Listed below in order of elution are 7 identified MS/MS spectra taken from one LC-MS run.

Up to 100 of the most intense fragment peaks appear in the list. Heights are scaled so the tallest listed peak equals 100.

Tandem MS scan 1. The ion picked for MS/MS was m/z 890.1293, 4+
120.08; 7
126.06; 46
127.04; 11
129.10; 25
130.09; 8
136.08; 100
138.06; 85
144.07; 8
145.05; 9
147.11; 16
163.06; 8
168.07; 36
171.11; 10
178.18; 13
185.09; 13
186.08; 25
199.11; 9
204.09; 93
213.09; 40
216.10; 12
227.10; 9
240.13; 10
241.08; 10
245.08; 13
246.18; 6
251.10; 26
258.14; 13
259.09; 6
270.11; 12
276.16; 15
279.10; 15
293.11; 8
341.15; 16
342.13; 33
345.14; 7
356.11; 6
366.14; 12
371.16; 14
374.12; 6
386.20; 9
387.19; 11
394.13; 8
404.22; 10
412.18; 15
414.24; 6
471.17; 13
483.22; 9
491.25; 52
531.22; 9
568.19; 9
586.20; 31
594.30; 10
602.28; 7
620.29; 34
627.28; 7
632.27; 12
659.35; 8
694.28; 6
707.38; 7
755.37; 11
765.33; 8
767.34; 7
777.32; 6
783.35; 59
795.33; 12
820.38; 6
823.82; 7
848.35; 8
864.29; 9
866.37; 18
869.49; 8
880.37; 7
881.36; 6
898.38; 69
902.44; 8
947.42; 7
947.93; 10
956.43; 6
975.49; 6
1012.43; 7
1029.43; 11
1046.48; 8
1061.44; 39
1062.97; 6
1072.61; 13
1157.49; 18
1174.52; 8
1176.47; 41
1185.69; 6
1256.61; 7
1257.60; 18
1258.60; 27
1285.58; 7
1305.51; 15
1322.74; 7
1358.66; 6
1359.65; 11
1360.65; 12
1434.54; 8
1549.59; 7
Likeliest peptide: TPGDFNYAYQKPENAAGSPDEEDYDYESQEK 99%
Modifications: none
Formula: C154H213N37O61
Calculated mass: 3556.4703 Da
Error: +5.0 ppm
Share of listed intensity explained: 63%
Organism: Mus musculus
Precursor neutral mass: 3556.488 Da
Stretches of unproven order: T1-P2, G3-D4, F5-N6, P12-S18
Explained peaks: 120.08 -> Imm-F, 129.10 -> y1-H2O, 130.09 -> y1-NH3, 136.08 -> Imm-Y, 147.11 -> y1, 171.11 -> a2, 185.09 -> SP internal, 199.11 -> b2, 213.09 -> PD internal, 216.10 -> SQ internal, 227.10 -> PE internal, 241.08 -> EE-H2O internal, 245.08 -> DE internal, 251.10 -> DY-CO internal, 258.14 -> y2-H2O, 259.09 -> EE internal, 270.11 -> PGD internal, 276.16 -> y2, 279.10 -> DY internal, 293.11 -> YE internal, 341.15 -> PEN internal, 342.13 -> PDE internal, 345.14 -> ESQ internal, 356.11 -> DEE-H2O internal, 371.16 -> b4, 374.12 -> DEE internal, 386.20 -> y3-H2O, 387.19 -> y3-NH3, 394.13 -> DYD internal, 404.22 -> y3, 412.18 -> PENA internal, 471.17 -> PDEE internal, 483.22 -> PENAA internal, 491.25 -> y4, 531.22 -> y8++, 586.20 -> PDEED internal, 602.28 -> y5-H2O, 620.29 -> y5, 632.27 -> b6, 694.28 -> PGDFNY internal, 767.34 -> a7, 777.32 -> b7-H2O, 783.35 -> y6, 795.33 -> b7, 823.82 -> y13++, 848.35 -> b8-H2O, 866.37 -> b8, 880.37 -> y7-H2O, 881.36 -> y7-NH3, 898.38 -> y7, 947.42 -> b18-H2O++, 947.93 -> b18-NH3++, 956.43 -> b18++, 1029.43 -> b9, 1061.44 -> y8, 1157.49 -> b10, 1176.47 -> y9, 1285.58 -> b11, 1305.51 -> y10, 1434.54 -> y11, 1549.59 -> y12

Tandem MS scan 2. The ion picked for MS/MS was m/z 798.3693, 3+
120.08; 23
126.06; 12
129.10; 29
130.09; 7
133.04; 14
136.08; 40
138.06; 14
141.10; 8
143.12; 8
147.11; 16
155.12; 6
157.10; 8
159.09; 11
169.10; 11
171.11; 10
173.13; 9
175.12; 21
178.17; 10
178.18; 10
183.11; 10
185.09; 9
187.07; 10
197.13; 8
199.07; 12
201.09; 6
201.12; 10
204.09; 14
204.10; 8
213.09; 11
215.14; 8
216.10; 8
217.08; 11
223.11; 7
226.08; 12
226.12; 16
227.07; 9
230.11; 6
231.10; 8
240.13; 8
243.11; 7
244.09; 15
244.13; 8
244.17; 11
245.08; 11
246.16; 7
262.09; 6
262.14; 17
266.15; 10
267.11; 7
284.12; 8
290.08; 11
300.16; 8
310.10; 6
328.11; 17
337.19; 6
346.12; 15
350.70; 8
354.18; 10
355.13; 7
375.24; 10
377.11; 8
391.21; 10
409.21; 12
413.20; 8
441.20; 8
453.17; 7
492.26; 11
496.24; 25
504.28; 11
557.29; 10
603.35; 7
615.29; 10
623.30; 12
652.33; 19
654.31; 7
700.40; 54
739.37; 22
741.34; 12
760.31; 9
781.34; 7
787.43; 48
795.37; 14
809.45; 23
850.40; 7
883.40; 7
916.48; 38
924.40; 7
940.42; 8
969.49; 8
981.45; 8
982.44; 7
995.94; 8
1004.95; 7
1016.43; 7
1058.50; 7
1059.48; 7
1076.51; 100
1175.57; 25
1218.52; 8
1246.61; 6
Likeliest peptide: EDTLSTGAEENAVC[Carbamidomethyl]ESPVETVR 99%
Modifications: carbamidomethylation on C14
Formula: C96H157N27O42S
Calculated mass: 2392.0700 Da
Error: +6.7 ppm
Share of listed intensity explained: 36%
Organism: Mus musculus
Precursor neutral mass: 2392.086 Da
Stretches of unproven order: E1-D2, L4-N11, T20-V21
Explained peaks: 133.04 -> Imm-C(cam), 175.12 -> y1, 217.08 -> a2, 227.07 -> b2-H2O, 230.11 -> TGA internal, 244.13 -> y4-NH3++, 245.08 -> b2, 328.11 -> b3-H2O, 346.12 -> b3, 350.70 -> y6++, 375.24 -> y3, 377.11 -> C[Carbamidomethyl]ES internal, 413.20 -> ESPV internal, 441.20 -> b4-H2O, 504.28 -> y4, 603.35 -> y5, 700.40 -> y6, 787.43 -> y7, 916.48 -> y8, 1058.50 -> y9-H2O, 1059.48 -> y9-NH3, 1076.51 -> y9, 1175.57 -> y10, 1218.52 -> b12, 1246.61 -> y11

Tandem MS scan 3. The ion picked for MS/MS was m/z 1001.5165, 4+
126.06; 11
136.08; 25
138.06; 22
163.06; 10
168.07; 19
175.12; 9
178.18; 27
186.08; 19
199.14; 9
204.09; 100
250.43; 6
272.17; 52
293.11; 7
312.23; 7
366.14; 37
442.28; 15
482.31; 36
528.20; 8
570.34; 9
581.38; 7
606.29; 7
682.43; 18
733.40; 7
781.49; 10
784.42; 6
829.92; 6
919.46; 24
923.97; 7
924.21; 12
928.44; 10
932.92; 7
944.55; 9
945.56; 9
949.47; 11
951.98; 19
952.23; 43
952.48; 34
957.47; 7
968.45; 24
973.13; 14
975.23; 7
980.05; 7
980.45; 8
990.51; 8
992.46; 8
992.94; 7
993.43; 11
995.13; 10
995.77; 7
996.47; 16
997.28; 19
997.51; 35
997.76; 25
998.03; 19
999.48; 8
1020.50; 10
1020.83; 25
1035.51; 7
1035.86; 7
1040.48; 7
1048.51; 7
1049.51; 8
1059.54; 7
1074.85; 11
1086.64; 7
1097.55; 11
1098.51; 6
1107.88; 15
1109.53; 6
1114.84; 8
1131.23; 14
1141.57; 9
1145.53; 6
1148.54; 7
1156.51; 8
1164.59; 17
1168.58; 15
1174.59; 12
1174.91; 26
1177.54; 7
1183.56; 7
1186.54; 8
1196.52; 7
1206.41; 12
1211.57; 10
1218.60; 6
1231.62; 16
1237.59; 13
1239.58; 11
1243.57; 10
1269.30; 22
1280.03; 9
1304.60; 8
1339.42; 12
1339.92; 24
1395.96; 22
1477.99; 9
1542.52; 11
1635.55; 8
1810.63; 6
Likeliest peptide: VVLAETTNAHATLTGLHYYHQDWSHAAAYVTVPPLR 90%
Modifications: none
Formula: C183H272N50O52
Calculated mass: 4002.0177 Da
Error: +4.8 ppm
Share of listed intensity explained: 27%
Organism: Mus musculus
Precursor neutral mass: 4002.037 Da
Stretches of unproven order: A4-E5, T6-A9, H10-D22, W23-H25, P33-L35
Explained peaks: 136.08 -> Imm-Y, 175.12 -> y1, 199.14 -> b2, 312.23 -> b3, 482.31 -> y4, 570.34 -> y11-H2O++, 581.38 -> y5, 682.43 -> y6, 781.49 -> y7, 784.42 -> y14++, 944.55 -> y8, 949.47 -> b25+++, 951.98 -> y34++++, 952.23 -> y34++++ iso1, 952.48 -> y34++++ iso2, 973.13 -> b26+++, 1020.50 -> b28+++, 1020.83 -> b28+++ iso1, 1035.51 -> y27+++, 1074.85 -> b29+++, 1086.64 -> y10, 1107.88 -> b30+++, 1141.57 -> b31+++, 1164.59 -> y31+++, 1174.59 -> b32+++, 1218.60 -> b22++

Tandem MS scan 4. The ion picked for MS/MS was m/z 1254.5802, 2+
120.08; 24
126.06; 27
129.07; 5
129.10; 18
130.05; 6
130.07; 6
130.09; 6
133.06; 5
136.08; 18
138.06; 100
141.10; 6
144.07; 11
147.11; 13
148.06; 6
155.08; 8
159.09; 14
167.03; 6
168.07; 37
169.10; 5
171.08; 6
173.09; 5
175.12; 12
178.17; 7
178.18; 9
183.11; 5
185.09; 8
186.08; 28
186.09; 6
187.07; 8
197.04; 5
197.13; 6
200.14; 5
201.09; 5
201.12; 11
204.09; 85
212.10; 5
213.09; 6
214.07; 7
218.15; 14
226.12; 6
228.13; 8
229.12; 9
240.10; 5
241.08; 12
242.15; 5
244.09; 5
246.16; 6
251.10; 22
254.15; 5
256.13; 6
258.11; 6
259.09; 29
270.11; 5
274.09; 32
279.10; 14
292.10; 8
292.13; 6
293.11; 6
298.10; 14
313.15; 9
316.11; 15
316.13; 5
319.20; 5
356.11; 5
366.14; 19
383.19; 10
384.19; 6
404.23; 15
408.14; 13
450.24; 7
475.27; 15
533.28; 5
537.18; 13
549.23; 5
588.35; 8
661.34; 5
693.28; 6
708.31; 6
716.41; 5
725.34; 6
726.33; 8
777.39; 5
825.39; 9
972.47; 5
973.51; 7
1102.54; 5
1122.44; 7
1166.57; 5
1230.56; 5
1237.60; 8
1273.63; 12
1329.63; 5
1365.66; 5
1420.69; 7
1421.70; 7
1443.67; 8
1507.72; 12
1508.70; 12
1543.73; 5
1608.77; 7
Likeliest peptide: TSSSGFADFTSFGNEEQQLAWAK 99%
Modifications: none
Formula: C111H158N28O39
Calculated mass: 2507.1241 Da
Error: +8.7 ppm
Share of listed intensity explained: 20%
Organism: Mus musculus
Precursor neutral mass: 2507.146 Da
Stretches of unproven order: T1-F9, G13-E15, E16-Q17
Explained peaks: 120.08 -> Imm-F, 129.10 -> y1-H2O, 130.09 -> y1-NH3, 147.11 -> y1, 159.09 -> Imm-W, 171.08 -> b2-H2O, 200.14 -> y2-H2O, 201.12 -> y2-NH3, 218.15 -> y2, 258.11 -> b3-H2O, 404.23 -> y3, 475.27 -> y4, 549.23 -> b6-H2O, 588.35 -> y5, 716.41 -> y6, 973.51 -> y8, 1273.63 -> y11, 1420.69 -> y12, 1421.70 -> y12 iso1, 1507.72 -> y13, 1608.77 -> y14

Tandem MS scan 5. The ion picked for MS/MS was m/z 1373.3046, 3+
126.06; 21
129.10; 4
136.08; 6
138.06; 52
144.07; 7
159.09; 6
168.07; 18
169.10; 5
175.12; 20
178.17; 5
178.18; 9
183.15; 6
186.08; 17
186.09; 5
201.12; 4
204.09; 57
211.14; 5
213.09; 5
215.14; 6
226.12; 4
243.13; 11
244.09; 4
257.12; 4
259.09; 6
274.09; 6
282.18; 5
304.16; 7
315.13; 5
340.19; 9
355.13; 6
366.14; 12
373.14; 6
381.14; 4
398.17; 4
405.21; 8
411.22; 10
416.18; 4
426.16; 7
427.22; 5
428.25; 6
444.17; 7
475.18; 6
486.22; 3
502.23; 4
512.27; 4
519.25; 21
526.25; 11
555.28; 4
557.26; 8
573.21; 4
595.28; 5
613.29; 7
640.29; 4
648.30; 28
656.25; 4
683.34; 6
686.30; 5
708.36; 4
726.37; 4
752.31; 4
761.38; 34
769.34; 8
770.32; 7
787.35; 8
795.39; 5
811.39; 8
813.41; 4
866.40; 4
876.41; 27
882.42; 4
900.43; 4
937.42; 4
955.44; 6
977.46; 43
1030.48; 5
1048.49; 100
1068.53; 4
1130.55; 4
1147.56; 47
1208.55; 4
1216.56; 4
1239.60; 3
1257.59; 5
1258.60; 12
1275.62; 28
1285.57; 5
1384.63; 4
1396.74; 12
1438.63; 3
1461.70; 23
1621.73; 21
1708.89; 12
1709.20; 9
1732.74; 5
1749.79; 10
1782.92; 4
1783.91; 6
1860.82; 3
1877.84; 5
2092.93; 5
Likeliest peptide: IEENAETPALEDSLSSPLESQQQC[Carbamidomethyl]WQVATDIENTER 99%
Modifications: carbamidomethylation on C24
Formula: C171H269N47O69S
Calculated mass: 4116.8706 Da
Error: +5.2 ppm
Share of listed intensity explained: 64%
Organism: Mus musculus
Precursor neutral mass: 4116.892 Da
Stretches of unproven order: I1-E2, E3-N4, P8-A9, E11-S16, P17-E19, S20-Q21
Explained peaks: 159.09 -> Imm-W, 169.10 -> PA internal, 175.12 -> y1, 183.15 -> PL-CO internal, 186.09 -> NA internal, 201.12 -> SL internal, 211.14 -> PL internal, 215.14 -> a2, 243.13 -> b2, 244.09 -> EN internal, 257.12 -> QQ internal, 259.09 -> EE internal, 282.18 -> PAL internal, 304.16 -> y2, 315.13 -> ENA internal, 340.19 -> PLE internal, 355.13 -> EEN-H2O internal, 373.14 -> EEN internal, 405.21 -> y3, 411.22 -> PALE internal, 416.18 -> NAET internal, 427.22 -> SPLE internal, 444.17 -> EENA internal, 475.18 -> QC[Carbamidomethyl]W internal, 486.22 -> b4, 502.23 -> y4-NH3, 519.25 -> y4, 526.25 -> PALED internal, 555.28 -> PLESQ internal, 557.26 -> b5, 613.29 -> PALEDS internal, 648.30 -> y5, 683.34 -> PLESQQ internal, 686.30 -> b6, 761.38 -> y6, 769.34 -> b7-H2O, 770.32 -> b7-NH3, 787.35 -> b7, 866.40 -> b8-H2O, 876.41 -> y7, 937.42 -> b9-H2O, 955.44 -> b9, 977.46 -> y8, 1030.48 -> y9-H2O, 1048.49 -> y9, 1068.53 -> b10, 1130.55 -> y10-NH3, 1147.56 -> y10, 1216.56 -> y20++, 1258.60 -> y11-NH3, 1275.62 -> y11, 1461.70 -> y12, 1621.73 -> y13, 1749.79 -> y14, 1860.82 -> y15-NH3, 1877.84 -> y15, 2092.93 -> y17

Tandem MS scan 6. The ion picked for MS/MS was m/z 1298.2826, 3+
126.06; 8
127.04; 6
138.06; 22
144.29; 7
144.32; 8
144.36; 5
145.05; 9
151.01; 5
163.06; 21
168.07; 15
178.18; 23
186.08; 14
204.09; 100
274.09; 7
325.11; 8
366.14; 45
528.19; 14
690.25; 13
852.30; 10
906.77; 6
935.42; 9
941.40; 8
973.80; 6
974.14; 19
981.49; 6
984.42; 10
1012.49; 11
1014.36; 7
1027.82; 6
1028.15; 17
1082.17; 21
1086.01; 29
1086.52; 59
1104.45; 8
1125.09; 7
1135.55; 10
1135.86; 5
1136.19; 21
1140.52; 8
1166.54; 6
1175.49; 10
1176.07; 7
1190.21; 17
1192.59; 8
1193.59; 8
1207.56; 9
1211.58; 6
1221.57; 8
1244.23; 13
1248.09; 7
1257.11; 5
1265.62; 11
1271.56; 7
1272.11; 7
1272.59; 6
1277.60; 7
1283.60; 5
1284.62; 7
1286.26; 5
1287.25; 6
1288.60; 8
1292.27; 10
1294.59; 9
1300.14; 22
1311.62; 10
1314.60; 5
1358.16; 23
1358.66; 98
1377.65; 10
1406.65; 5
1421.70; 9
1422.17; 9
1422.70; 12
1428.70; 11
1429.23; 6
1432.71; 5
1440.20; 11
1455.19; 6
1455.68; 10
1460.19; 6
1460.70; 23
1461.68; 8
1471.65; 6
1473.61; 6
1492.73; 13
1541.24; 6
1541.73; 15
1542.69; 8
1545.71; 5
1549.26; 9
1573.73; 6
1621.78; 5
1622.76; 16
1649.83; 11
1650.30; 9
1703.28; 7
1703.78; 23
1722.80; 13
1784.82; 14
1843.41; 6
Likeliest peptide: VQAEHSESGQLVGVDLSTGEPMVAAEMGVWDNYC[Carbamidomethyl]VK 90%
Modifications: carbamidomethylation on C34
Formula: C166H258N44O58S3
Calculated mass: 3891.7754 Da
Error: +13.0 ppm
Share of listed intensity explained: 12%
Organism: Mus musculus
Precursor neutral mass: 3891.826 Da
Stretches of unproven order: V1-L11, G13-V14, D15-L16, S17-E20, P21-V23, A25-E26, G28-V29, W30-K36
Explained peaks: 935.42 -> y16++, 984.42 -> y7, 1012.49 -> b20++, 1140.52 -> y9, 1166.54 -> b11, 1176.07 -> b23++, 1211.58 -> b24++, 1265.62 -> b12, 1271.56 -> y10, 1292.27 -> precursor-H2O+++, 1311.62 -> b26++, 1314.60 -> y24++, 1421.70 -> b14, 1422.70 -> b14 iso1, 1455.19 -> b29++, 1471.65 -> y12, 1542.69 -> y13, 1649.83 -> b16

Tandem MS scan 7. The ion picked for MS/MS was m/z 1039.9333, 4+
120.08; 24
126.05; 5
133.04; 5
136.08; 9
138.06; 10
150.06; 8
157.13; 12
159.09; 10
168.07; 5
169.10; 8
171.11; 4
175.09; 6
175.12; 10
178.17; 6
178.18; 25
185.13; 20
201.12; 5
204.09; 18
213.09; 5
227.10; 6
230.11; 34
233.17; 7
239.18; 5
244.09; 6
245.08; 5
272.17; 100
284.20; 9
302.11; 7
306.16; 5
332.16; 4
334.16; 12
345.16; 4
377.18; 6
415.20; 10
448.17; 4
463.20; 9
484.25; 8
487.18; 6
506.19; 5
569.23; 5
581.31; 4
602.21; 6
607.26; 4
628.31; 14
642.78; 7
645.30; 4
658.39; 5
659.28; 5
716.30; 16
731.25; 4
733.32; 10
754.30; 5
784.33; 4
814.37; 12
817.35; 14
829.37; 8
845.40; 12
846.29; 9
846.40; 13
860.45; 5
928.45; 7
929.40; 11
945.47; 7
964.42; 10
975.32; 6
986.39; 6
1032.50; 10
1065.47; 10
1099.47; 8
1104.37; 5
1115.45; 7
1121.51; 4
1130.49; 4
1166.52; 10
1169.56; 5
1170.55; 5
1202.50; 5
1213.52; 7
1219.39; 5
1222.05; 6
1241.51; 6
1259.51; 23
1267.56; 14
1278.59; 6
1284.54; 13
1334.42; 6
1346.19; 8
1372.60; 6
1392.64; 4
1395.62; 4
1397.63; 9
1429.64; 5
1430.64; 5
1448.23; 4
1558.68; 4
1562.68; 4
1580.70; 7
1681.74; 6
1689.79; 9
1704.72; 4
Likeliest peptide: ALVPEMEDEDEEDDSEDAINEFDFLGSGEDGEGSPDPR 90%
Modifications: none
Formula: C171H250N42O77S
Calculated mass: 4155.6659 Da
Error: +9.2 ppm
Share of listed intensity explained: 33%
Organism: Mus musculus
Precursor neutral mass: 4155.704 Da
Stretches of unproven order: A1-L2, P4-F24, G28-E29, G31-E32, G33-S34, P35-D36
Explained peaks: 120.08 -> Imm-F, 157.13 -> a2, 175.12 -> y1, 185.13 -> b2, 244.09 -> GEG internal, 272.17 -> y2, 284.20 -> b3, 484.25 -> y4, 487.18 -> PEME internal, 506.19 -> NEFD internal, 602.21 -> PEMED internal, 628.31 -> y6, 731.25 -> PEMEDE internal, 814.37 -> y8, 929.40 -> y9, 1115.45 -> y11, 1202.50 -> y12, 1241.51 -> y13-H2O, 1259.51 -> y13, 1372.60 -> y14
Probable second peptide in the scan: FWEVISDEHGIDPTGTYHGDSDLQLER (3+, m/z 1039.48): 334.16 -> b2, 463.20 -> b3, 658.39 -> y5, 860.45 -> y7, 1032.50 -> y9, 1169.56 -> y10

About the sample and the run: Experimental condition: organism: Mus musculus; material: brain; treatment: untreated; extract: MAX glycopeptide enrichment. Enzyme used for proteolysis: trypsin. Instrument and fragmentation method: Orbitrap Fusion Lumos, HCD.